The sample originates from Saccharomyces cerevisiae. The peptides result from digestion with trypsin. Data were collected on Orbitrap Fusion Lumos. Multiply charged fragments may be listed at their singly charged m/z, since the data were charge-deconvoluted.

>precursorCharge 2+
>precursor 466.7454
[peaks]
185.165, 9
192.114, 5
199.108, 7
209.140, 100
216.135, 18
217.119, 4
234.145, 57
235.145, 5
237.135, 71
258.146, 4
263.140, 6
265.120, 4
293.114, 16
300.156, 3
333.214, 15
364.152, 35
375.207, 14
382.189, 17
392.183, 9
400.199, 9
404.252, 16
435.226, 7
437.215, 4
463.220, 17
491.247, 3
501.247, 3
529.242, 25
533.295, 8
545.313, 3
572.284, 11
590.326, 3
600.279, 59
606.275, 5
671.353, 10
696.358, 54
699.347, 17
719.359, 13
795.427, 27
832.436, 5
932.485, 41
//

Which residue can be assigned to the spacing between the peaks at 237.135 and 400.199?
The gap equals 163.064 and corresponds to tyrosine (Y), which has a residue mass of 163.063.

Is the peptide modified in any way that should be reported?
The answer is no.

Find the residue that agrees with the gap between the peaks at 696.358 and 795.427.
With a residue mass of 99.068, valine (V) matches the gap of 99.069.

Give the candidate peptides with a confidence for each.
HVYEAVSK
Assignment confidence: 99%

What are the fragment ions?
209.140 [a2], 216.135 [y2-H2O], 217.119 [y2-NH3], 234.145 [y2], 235.145 [int VY-CO], 237.135 [b2], 258.146 [y5-H2O^2], 263.140 [int VY], 265.120 [int YE-CO], 293.114 [int YE], 300.156 [int EAV], 333.214 [y3], 364.152 [int YEA], 382.189 [b3-H2O], 392.183 [int VYE], 400.199 [b3], 404.252 [y4], 463.220 [int VYEA], 501.247 [a4], 529.242 [b4], 533.295 [y5], 572.284 [a5], 600.279 [b5], 671.353 [a6], 696.358 [y6], 699.347 [b6], 795.427 [y7], 932.485 [prec]

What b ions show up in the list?
b2, b3, b4, b5 and b6.

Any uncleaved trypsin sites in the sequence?
None were missed.

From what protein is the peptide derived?
Acetyl-CoA carboxylase (ACC1, Q00955), residues 1321 to 1328.